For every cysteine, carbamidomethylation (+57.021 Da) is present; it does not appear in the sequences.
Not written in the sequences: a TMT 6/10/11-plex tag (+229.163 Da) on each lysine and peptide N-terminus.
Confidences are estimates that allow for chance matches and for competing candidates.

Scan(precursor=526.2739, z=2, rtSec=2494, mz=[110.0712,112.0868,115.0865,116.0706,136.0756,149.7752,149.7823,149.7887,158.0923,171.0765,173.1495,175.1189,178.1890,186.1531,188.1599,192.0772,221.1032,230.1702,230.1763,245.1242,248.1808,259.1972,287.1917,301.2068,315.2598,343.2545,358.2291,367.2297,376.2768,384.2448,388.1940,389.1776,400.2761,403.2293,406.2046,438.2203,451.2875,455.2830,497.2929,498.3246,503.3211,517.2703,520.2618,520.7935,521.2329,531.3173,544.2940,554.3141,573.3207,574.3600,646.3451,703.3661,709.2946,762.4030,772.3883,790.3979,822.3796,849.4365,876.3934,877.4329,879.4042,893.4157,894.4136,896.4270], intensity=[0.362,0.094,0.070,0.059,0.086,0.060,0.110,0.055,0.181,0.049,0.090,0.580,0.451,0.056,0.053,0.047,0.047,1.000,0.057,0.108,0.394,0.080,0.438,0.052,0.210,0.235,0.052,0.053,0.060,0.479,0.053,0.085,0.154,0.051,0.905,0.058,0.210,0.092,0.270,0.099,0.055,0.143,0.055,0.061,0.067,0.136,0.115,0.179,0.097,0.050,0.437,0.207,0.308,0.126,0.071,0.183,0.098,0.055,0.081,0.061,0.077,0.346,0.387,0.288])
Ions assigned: 112.0868 = immonium R-NH3 | 158.0923 = y1-NH3 | 175.1189 = y1 | 230.1702 = cleaved tag | 245.1242 = y2-NH3 | 315.2598 = a1 | 343.2545 = b1 | 388.1940 = y4-H2O | 389.1776 = y4-NH3 | 400.2761 = b2 | 406.2046 = y4 | 503.3211 = a3 | 517.2703 = precursor-H2O++ | 521.2329 = y5 | 531.3173 = b3 | 646.3451 = b4 | 703.3661 = b5 | 709.2946 = y7 | 762.4030 = a6 | 772.3883 = b6-H2O | 790.3979 = b6 | 849.4365 = a7 | 877.4329 = b7
ID: IGMDGSSR (prob. 99%)
PTMs: only the fixed ones | Intensity explained: 48% | From protein: Prolow-density lipoprotein receptor-related protein 1 (LRP1, Q07954) | Position in protein: 3173-3180 | Neutral mass: 1050.533 Da | Residues whose order the peaks leave open: none

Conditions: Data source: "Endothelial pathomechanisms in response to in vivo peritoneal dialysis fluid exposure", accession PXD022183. Species: Homo sapiens. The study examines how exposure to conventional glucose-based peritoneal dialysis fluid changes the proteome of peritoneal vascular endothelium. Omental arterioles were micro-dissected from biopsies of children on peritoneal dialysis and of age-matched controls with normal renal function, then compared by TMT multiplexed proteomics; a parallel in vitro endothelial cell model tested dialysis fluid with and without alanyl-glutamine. The proteins underwent trypsin digestion. Fragmentation by HCD; spectra measured on Q Exactive.